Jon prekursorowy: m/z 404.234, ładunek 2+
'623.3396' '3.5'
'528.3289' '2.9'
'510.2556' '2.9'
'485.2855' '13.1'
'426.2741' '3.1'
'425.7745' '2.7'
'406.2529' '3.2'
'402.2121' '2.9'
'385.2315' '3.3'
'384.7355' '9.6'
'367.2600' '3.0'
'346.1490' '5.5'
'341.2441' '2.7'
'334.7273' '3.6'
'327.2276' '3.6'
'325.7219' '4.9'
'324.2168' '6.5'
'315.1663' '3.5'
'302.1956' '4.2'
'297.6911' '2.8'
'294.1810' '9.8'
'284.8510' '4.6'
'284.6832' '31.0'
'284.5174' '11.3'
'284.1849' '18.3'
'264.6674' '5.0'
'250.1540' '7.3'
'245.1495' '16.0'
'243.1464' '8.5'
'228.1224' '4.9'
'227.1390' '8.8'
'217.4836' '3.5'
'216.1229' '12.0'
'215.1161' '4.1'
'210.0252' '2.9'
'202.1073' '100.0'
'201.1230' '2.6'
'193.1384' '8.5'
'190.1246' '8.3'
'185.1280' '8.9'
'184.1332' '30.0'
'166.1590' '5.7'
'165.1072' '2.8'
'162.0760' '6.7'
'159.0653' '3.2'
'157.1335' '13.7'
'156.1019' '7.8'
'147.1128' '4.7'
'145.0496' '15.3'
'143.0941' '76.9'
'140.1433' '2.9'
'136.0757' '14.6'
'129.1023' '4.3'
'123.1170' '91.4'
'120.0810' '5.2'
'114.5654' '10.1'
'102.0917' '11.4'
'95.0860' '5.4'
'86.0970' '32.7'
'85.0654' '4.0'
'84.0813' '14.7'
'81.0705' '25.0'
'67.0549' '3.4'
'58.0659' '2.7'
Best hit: LALTDFK
Assignment confidence: probable
PTMs: none | Molecular formula: C38H62N8O11 | Theoretical neutral mass: 806.4538 Da | Explained intensity: 13% | Cleavages seen: 4 of 6 | Source protein: Large ribosomal subunit protein eL14 domain-containing protein (Esi_0118_0023, D7FI71) | Protein's organism: Ectocarpus siliculosus | Neutral mass: 806.453 Da
Peak assignments:
mz,ion
147.1128,y(1)
294.1810,y(2)
510.2556,y(4)
623.3396,y(5)
185.1280,b(2)
129.1023,y(1)-H2O
157.1335,a(2)
84.0813,imm. K-NH3
86.0970,imm. L/I
120.0810,imm. F

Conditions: The sample was prepared from Ectocarpus siliculosus. Recorded for this sample: strain: Ec32; material: histones from isolated nuclei; extract: acid-extracted histones, SDS-PAGE gel band, protease digest. Digestion: trypsin. The measurements used Q Exactive HF-X as the mass spectrometer and HCD for fragmentation.